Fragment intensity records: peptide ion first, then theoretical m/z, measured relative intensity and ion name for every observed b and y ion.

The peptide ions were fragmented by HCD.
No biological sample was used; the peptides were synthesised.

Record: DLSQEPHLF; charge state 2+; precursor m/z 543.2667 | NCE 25
- 857.415 (9999) "y7+"
- 229.118 (5322) "b2+"
- 513.282 (4174) "y4+"
- 429.211 (2907) "y7++"
- 642.325 (2076) "y5+"
- 770.383 (1730) "y6+"
- 316.150 (1181) "b3+"
- 416.229 (842) "y3+"
- 166.086 (770) "y1+"
- 573.251 (622) "b5+"
- 485.753 (350) "y8++"
- 385.695 (323) "y6++"
- 279.170 (318) "y2+"
- 444.209 (233) "b4+"
- 460.727 (122) "b8++"
- 807.363 (106) "b7+"
- 920.447 (83) "b8+"
- 404.185 (33) "b7++"

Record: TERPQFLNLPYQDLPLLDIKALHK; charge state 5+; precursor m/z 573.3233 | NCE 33
- 574.364 (9999) "y10++"
- 550.298 (5952) "b9++"
- 493.756 (5263) "b8++"
- 986.505 (3210) "b8+"
- 1099.589 (2088) "b9+"
- 759.378 (1684) "b6+"
- 824.499 (1554) "y7+"
- 688.419 (1521) "y12++"
- 436.735 (1485) "b7++"
- 1147.720 (1451) "y10+"
- 937.583 (1450) "y8+"
- 284.172 (1237) "y2+"
- 468.293 (1167) "y4+"
- 612.310 (1120) "b5+"
- 469.295 (1058) "y8++"
- 596.388 (1034) "y5+"
- 380.193 (951) "b6++"
- 872.462 (942) "b7+"
- 598.825 (908) "b10++"
- 630.906 (864) "y11++"
- 709.472 (814) "y6+"
- 752.448 (781) "y13++"
- 355.240 (779) "y6++"
- 147.113 (770) "y1+"
- 525.837 (721) "y9++"
- 387.199 (676) "b3+"
- 588.673 (560) "y15+++"
- 1050.667 (525) "y9+"
- 383.245 (476) "y10+++"
- 397.256 (434) "y3+"
- 306.659 (350) "b5++"
- 231.098 (318) "b2+"
- 833.980 (286) "y14++"
- 882.506 (215) "y15++"
- 412.753 (161) "y7++"
- 801.899 (114) "b13++"
- 1375.831 (112) "y12+"
- 1260.804 (95) "y11+"
- 484.251 (70) "b4+"
- 298.698 (68) "y5++"
- 420.939 (53) "y11+++"

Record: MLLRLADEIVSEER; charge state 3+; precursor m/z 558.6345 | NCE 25
- 619.305 (9999) "y5+"
- 520.236 (9496) "y4+"
- 942.508 (8983) "b8+"
- 715.386 (4392) "y12++"
- 1055.592 (4267) "b9+"
- 471.758 (2654) "b8++"
- 771.928 (2256) "y13++"
- 310.156 (1722) "y5++"
- 433.204 (1213) "y3+"
- 732.389 (1100) "y6+"
- 528.299 (981) "b9++"
- 245.132 (971) "b2+"
- 304.162 (958) "y2+"
- 813.465 (832) "b7+"
- 658.844 (511) "y11++"
- 698.438 (511) "b6+"
- 976.458 (395) "y8+"
- 366.698 (381) "y6++"
- 407.236 (340) "b7++"
- 861.431 (313) "y7+"
- 577.834 (260) "b10++"
- 175.119 (252) "y1+"
- 260.622 (230) "y4++"
- 1154.660 (204) "b10+"
- 627.401 (163) "b5+"
- 349.723 (128) "b6++"
- 1047.495 (67) "y9+"
- 257.662 (46) "b4++"

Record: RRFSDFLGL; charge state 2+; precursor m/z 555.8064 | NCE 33
- 331.672 (9999) "b5++"
- 189.123 (1492) "y2+"
- 405.206 (1416) "b6++"
- 132.102 (1382) "y1+"
- 490.259 (1200) "b8++"
- 461.748 (1029) "b7++"
- 662.337 (574) "b5+"
- 274.159 (198) "b4++"
- 302.207 (177) "y3+"
- 922.489 (170) "b7+"
- 809.405 (166) "b6+"

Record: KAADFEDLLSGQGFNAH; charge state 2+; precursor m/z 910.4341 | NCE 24
- 817.359 (9999) "y8+"
- 156.077 (9486) "y1+"
- 1003.509 (7475) "b9+"
- 386.203 (5825) "b4+"
- 777.341 (5297) "b7+"
- 730.327 (5141) "y7+"
- 545.247 (4807) "y5+"
- 930.443 (4780) "y9+"
- 1043.527 (4355) "y10+"
- 890.425 (4091) "b8+"
- 832.899 (4033) "b16++"
- 341.157 (3393) "y3+"
- 1090.542 (3144) "b10+"
- 662.314 (2788) "b6+"
- 227.114 (2607) "y2+"
- 1158.554 (2158) "y11+"
- 533.272 (1913) "b5+"
- 1287.596 (1835) "y12+"
- 488.225 (1379) "y4+"
- 1434.665 (1227) "y13+"
- 271.176 (1219) "b3+"
- 1664.792 (1074) "b16+"
- 1275.622 (1048) "b12+"
- 200.139 (901) "b2+"
- 673.305 (842) "y6+"
- 1147.563 (712) "b11+"
- 810.868 (710) "y15++"

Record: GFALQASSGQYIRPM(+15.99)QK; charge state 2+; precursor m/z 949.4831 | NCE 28
- 276.134 (9999) "b3+"
- 1310.652 (5688) "y11+"
- 675.346 (5317) "b7+"
- 675.361 (5317) "y5+"
- 1381.689 (5136) "y12+"
- 519.260 (4453) "y4+"
- 1223.605 (3911) "b12+"
- 1223.620 (3911) "y10+"
- 811.920 (3574) "y14++"
- 755.378 (3335) "y13++"
- 812.401 (3183) "b15++"
- 389.218 (3000) "b4+"
- 1379.707 (2834) "b13+"
- 1136.588 (2683) "y9+"
- 847.438 (2246) "y15++"
- 951.508 (2081) "y7+"
- 788.445 (2077) "y6+"
- 588.314 (2004) "b6+"
- 1509.748 (1847) "y13+"
- 205.097 (1570) "b2+"
- 517.277 (1230) "b5+"
- 947.458 (1038) "b10+"
- 691.348 (999) "y12++"
- 1110.521 (980) "b11+"
- 1079.567 (421) "y8+"

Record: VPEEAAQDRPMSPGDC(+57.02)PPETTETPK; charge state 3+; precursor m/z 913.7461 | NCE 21
- 790.854 (9999) "b15++"
- 714.819 (8718) "y13++"
- 870.869 (6958) "b16++"
- 1159.530 (6479) "y10+"
- 1107.494 (5931) "y20++"
- 999.499 (5556) "y9+"
- 500.253 (5158) "y9++"
- 950.432 (4073) "y17++"
- 1143.012 (3848) "y21++"
- 1272.055 (3846) "y23++"
- 758.335 (3834) "y14++"
- 1007.946 (3557) "y18++"
- 872.382 (3361) "y16++"
- 244.166 (3315) "y2+"
- 656.304 (3176) "b12++"
- 1311.600 (2894) "b12+"
- 1071.975 (2449) "y19++"
- 1207.534 (2438) "y22++"
- 455.214 (2332) "b4+"
- 526.251 (2123) "b5+"
- 197.128 (1900) "b2+"
- 902.447 (1867) "y8+"
- 1248.536 (1731) "b23++"
- 996.474 (1706) "b9+"
- 326.171 (1644) "b3+"
- 840.373 (1533) "b8+"
- 1224.568 (1513) "b11+"
- 597.288 (1405) "b6+"
- 725.346 (1297) "b7+"
- 345.213 (1164) "y3+"
- 1428.631 (1159) "y13+"
- 1198.012 (979) "b22++"
- 580.269 (854) "y10++"
- 1580.701 (852) "b15+"
- 498.741 (835) "b9++"
- 612.788 (817) "b11++"
- 1740.732 (739) "b16+"
- 676.351 (630) "y6+"
- 919.396 (536) "b17++"

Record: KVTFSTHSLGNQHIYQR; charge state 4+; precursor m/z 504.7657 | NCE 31
- 466.241 (9999) "y3+"
- 579.325 (9174) "y4+"
- 596.964 (8666) "y15+++"
- 608.315 (6908) "y10++"
- 770.884 (4533) "y13++"
- 508.257 (3776) "y8++"
- 716.384 (3513) "y5+"
- 676.845 (3444) "y11++"
- 844.419 (2934) "y14++"
- 629.987 (2932) "y16+++"
- 564.799 (2427) "y9++"
- 451.565 (2409) "y11+++"
- 563.281 (2397) "y14+++"
- 358.696 (2127) "y5++"
- 650.836 (2087) "b12++"
- 514.259 (1805) "y13+++"
- 175.119 (1681) "y1+"
- 1015.507 (1578) "y8+"
- 586.807 (1305) "b11++"
- 303.178 (1172) "y2+"
- 664.366 (1086) "b6+"
- 485.248 (1006) "y12+++"
- 894.942 (1005) "y15++"
- 444.732 (995) "b8++"
- 727.368 (967) "y12++"
- 1215.623 (864) "y10+"
- 401.216 (784) "b7++"
- 228.171 (657) "b2+"
- 1128.591 (401) "y9+"
- 479.913 (308) "b13+++"
- 479.746 (252) "y7++"
- 422.725 (236) "y6++"

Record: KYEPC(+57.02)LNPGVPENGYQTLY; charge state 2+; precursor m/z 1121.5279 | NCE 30
- 1158.561 (9999) "b10+"
- 1084.495 (5327) "y9+"
- 905.419 (3691) "b7+"
- 791.376 (1726) "b6+"
- 1337.637 (1204) "y12+"
- 421.208 (1169) "b3+"
- 1059.493 (527) "b9+"
- 974.449 (478) "b17++"
- 295.165 (414) "y2+"
- 182.081 (336) "y1+"
- 524.271 (326) "y4+"
- 923.925 (288) "b16++"
- 858.399 (259) "y7+"
- 778.364 (256) "b14++"
- 1030.991 (214) "b18++"
- 678.292 (212) "b5+"
- 396.213 (202) "y3+"
- 292.166 (187) "b2+"
- 1002.471 (181) "b8+"
- 744.356 (155) "y6+"

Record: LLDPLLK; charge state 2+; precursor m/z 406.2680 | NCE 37
- 470.334 (9999) "y4+"
- 260.197 (4887) "y2+"
- 147.113 (2459) "y1+"
- 585.361 (2075) "y5+"
- 439.255 (1870) "b4+"
- 373.281 (1388) "y3+"
- 227.175 (1334) "b2+"
- 698.445 (978) "y6+"

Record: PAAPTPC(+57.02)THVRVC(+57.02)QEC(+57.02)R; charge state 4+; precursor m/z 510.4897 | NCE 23
- 600.608 (9999) "y14+++"
- 624.287 (9311) "y15+++"
- 801.358 (4787) "y12++"
- 534.575 (3784) "y12+++"
- 169.097 (3681) "b2+"
- 240.134 (3064) "b3+"
- 647.966 (1804) "y16+++"
- 672.817 (1345) "y10++"
- 622.280 (848) "b16+++"
- 622.293 (848) "y9++"
- 568.257 (764) "y13+++"
- 752.832 (677) "y11++"
- 438.235 (674) "b5+"
- 851.882 (640) "y13++"
- 900.409 (618) "y14++"
- 568.936 (556) "b15+++"
- 483.236 (533) "b13+++"
- 553.763 (494) "y8++"
- 335.150 (272) "y2+"
- 415.198 (222) "y9+++"
- 467.216 (181) "b9++"
- 448.880 (165) "y10+++"

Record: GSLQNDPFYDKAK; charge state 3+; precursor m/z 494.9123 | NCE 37
- 624.335 (9999) "y5+"
- 868.456 (8080) "y7+"
- 434.732 (7397) "y7++"
- 346.245 (5117) "y3+"
- 771.404 (4782) "y6+"
- 461.272 (4694) "y4+"
- 218.150 (3693) "y2+"
- 147.113 (2446) "y1+"
- 145.061 (2287) "b2+"
- 983.483 (910) "y8+"
- 258.145 (733) "b3+"
- 1097.526 (713) "y9+"
- 386.203 (589) "b4+"
- 386.205 (589) "y6++"
- 492.245 (505) "y8++"
- 312.671 (402) "y5++"
- 615.273 (373) "b6+"
- 633.293 (255) "b11++"
- 173.626 (176) "y3++"
- 613.296 (171) "y10++"
- 549.267 (156) "y9++"
- 500.246 (130) "b5+"
- 859.394 (92) "b8+"

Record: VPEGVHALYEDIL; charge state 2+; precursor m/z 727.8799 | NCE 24
- 605.791 (9999) "b11++"
- 1210.574 (3093) "b11+"
- 662.333 (2527) "b12++"
- 245.186 (707) "y2+"
- 803.441 (610) "b8+"
- 678.346 (589) "y12++"
- 1095.547 (497) "b10+"
- 966.504 (405) "b9+"
- 1323.658 (392) "b12+"
- 548.277 (302) "b10++"
- 132.102 (285) "y1+"
- 690.357 (240) "b7+"
- 652.319 (202) "y5+"
- 619.320 (191) "b6+"
- 197.128 (166) "b2+"
- 483.756 (155) "b9++"
- 489.255 (146) "y4+"
- 326.171 (116) "b3+"
- 360.213 (112) "y3+"
- 482.261 (94) "b5+"
- 973.499 (72) "y8+"
- 1258.631 (70) "y11+"
- 1129.589 (62) "y10+"
- 1355.684 (57) "y12+"
- 383.193 (47) "b4+"
- 765.403 (44) "y6+"
- 402.224 (39) "b8++"
- 836.440 (24) "y7+"